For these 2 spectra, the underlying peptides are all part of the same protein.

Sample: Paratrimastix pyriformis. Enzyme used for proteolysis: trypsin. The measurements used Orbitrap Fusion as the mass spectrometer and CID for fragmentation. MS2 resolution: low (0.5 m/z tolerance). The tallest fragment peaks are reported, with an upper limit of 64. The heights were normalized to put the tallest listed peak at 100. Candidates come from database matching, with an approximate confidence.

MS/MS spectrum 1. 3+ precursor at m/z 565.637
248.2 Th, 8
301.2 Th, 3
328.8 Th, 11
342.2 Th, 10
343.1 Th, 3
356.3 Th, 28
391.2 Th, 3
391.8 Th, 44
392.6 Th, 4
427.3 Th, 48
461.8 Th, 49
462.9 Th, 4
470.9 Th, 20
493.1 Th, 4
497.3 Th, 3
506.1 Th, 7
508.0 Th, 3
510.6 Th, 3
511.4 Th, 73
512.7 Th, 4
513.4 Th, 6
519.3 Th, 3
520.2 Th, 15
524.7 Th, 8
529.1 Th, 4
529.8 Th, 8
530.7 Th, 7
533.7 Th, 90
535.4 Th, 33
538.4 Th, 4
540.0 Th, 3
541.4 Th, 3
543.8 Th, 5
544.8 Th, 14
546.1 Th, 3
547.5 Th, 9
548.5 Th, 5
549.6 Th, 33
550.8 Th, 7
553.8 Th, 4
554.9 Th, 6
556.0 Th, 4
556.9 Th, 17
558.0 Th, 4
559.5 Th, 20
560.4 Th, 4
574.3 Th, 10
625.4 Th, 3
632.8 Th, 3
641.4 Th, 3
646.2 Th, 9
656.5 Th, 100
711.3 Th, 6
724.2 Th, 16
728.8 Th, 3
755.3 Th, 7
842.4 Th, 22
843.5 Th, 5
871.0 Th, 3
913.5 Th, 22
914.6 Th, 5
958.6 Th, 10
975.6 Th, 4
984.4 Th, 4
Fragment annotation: 656.5 [y5] | 328.8 [y5²⁺] | 842.4 [y7] | 913.5 [y8] | 641.4 [y11²⁺] | 301.2 [b1] | 574.3 [b3] | 356.3 [b4²⁺] | 391.8 [b5²⁺] | 427.3 [b6²⁺] | 470.9 [b7²⁺] | 520.2 [b8²⁺] | 461.8 [b7-H2O²⁺] | 511.4 [b8-H2O²⁺] | 843.5 [y7 iso1] | 914.6 [y8 iso1]
First choice: (tmt)-ALC(cam)HAASVPQQQR
Match confidence: confident
Alternatives: nothing close

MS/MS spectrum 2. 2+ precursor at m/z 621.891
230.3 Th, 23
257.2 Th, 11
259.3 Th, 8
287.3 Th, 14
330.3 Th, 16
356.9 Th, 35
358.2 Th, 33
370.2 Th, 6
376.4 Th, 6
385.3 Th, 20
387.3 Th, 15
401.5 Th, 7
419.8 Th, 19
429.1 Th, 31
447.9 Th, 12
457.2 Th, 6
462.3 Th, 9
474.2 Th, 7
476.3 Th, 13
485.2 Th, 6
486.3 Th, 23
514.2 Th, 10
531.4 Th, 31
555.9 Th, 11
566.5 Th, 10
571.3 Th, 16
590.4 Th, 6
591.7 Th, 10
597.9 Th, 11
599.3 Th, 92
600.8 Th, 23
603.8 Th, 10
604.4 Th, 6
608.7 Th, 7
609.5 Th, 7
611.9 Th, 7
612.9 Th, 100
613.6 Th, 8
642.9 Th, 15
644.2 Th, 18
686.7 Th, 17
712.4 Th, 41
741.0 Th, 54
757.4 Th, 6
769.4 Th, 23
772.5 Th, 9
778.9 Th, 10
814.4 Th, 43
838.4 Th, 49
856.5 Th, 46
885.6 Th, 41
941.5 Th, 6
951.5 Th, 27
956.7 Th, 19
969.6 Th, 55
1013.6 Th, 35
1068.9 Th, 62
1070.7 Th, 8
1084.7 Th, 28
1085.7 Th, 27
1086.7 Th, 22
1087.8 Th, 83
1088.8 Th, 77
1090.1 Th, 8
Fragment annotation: 387.3 [y3] | 474.2 [y4] | 531.4 [y5] | 644.2 [y6] | 757.4 [y7] | 814.4 [y8] | 885.6 [y9] | 956.7 [y10] | 287.3 [b1] | 358.2 [b2] | 429.1 [b3] | 486.3 [b4] | 599.3 [b5] | 712.4 [b6] | 769.4 [b7] | 856.5 [b8] | 969.6 [b9] | 1068.9 [b10] | 457.2 [y4-NH3] | 838.4 [b8-H2O] | 951.5 [b9-H2O] | 259.3 [a1] | 330.3 [a2] | 941.5 [a9] | 257.2 [y2-NH3 or y5-H2O²⁺] | 612.9 [precursor-H2O²⁺]
First choice: (tmt)-GAAGLLGSLVR
Match confidence: confident
Alternatives: nothing close

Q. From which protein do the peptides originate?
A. E3 ubiquitin-protein ligase listerin (PAPYR_2249, A0ABQ8UU07).